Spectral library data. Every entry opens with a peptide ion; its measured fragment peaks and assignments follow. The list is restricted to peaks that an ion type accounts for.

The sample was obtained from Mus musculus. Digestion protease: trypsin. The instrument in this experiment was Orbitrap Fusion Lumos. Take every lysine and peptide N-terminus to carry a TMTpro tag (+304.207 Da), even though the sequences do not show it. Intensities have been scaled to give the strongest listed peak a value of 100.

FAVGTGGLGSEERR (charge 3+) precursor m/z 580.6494
166.113 -> I=63.99 y2 2+
175.118 -> I=94.85 y1
230.634 -> I=19.00 y3 2+
305.214 -> I=30.85 whole tag
331.220 -> I=24.48 y2
452.282 -> I=36.66 b1
523.319 -> I=100.00 b2
622.387 -> I=54.63 b3
679.408 -> I=42.17 b4
716.331 -> I=63.34 y6-NH3
733.357 -> I=19.88 y6
819.466 -> I=17.35 b6-H2O
886.434 -> I=16.76 y8-NH3
894.497 -> I=39.60 b7
943.455 -> I=24.54 y9-NH3
960.483 -> I=26.03 y9
1101.528 -> I=36.99 y11-NH3
1118.551 -> I=34.02 y11
1200.595 -> I=17.71 y12-NH3
1217.619 -> I=20.56 y12
1271.630 -> I=22.95 y13-NH3
1288.654 -> I=24.33 y13
Estimated probability: 0.99

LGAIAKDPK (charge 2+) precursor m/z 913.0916
305.214 -> I=18.24 whole tag
390.302 -> I=8.53 a1
418.298 -> I=19.32 b1
451.319 -> I=9.62 y1
475.319 -> I=5.34 b2
518.362 -> I=4.04 a3
546.357 -> I=19.65 b3
548.372 -> I=100.00 y2
619.373 -> I=6.37 int(AKD)
659.441 -> I=13.46 b4
663.398 -> I=7.57 y3
730.477 -> I=9.33 b5
732.458 -> I=4.23 int(IAKD)
904.080 -> I=3.85 prec-H2O 2+
1095.703 -> I=6.22 y4
1162.780 -> I=9.87 b6
1166.735 -> I=7.75 y5
1277.807 -> I=84.33 b7
1407.884 -> I=9.93 y8
Estimated probability: 0.99

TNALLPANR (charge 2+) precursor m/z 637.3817
175.118 -> I=100.00 y1
305.214 -> I=92.67 whole tag
406.262 -> I=28.10 b1
440.225 -> I=56.02 y4-NH3
457.251 -> I=52.06 y4
520.305 -> I=28.29 b2
591.342 -> I=52.02 b3
704.424 -> I=88.71 b4
817.507 -> I=60.61 b5
868.498 -> I=24.01 y8
Estimated probability: 0.99

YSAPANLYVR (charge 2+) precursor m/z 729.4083
136.076 -> I=25.77 immonium Y
175.119 -> I=83.41 y1
257.161 -> I=12.86 y2-NH3
283.140 -> I=44.26 int(PAN)
305.214 -> I=61.71 whole tag
396.224 -> I=29.45 int(PANL)
420.225 -> I=13.64 y3-NH3
437.250 -> I=15.63 y3
440.282 -> I=21.94 a1
468.278 -> I=47.18 b1
550.336 -> I=14.68 y4
555.309 -> I=41.33 b2
559.288 -> I=16.13 int(PANLY)
598.351 -> I=13.22 a3
626.347 -> I=100.00 b3
647.353 -> I=10.67 y5-NH3
658.355 -> I=12.52 int(PANLYV)
794.436 -> I=25.19 b5
815.442 -> I=20.68 y7-NH3
832.467 -> I=61.00 y7
903.504 -> I=29.05 y8
908.480 -> I=67.94 b6
990.537 -> I=78.83 y9
1021.564 -> I=38.25 b7
1184.624 -> I=11.76 b8
Estimated probability: 0.99

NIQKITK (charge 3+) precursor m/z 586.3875
305.214 -> I=75.36 whole tag
419.257 -> I=71.64 b1
451.319 -> I=100.00 y1
504.346 -> I=19.97 a2
532.343 -> I=30.75 b2
552.367 -> I=86.25 y2
660.402 -> I=33.32 b3
665.452 -> I=55.14 y3
1092.700 -> I=64.56 b4
1097.751 -> I=24.71 y4
1205.783 -> I=29.02 b5
1225.814 -> I=22.45 y5
1306.837 -> I=24.43 b6
1338.897 -> I=22.95 y6
Estimated probability: 0.99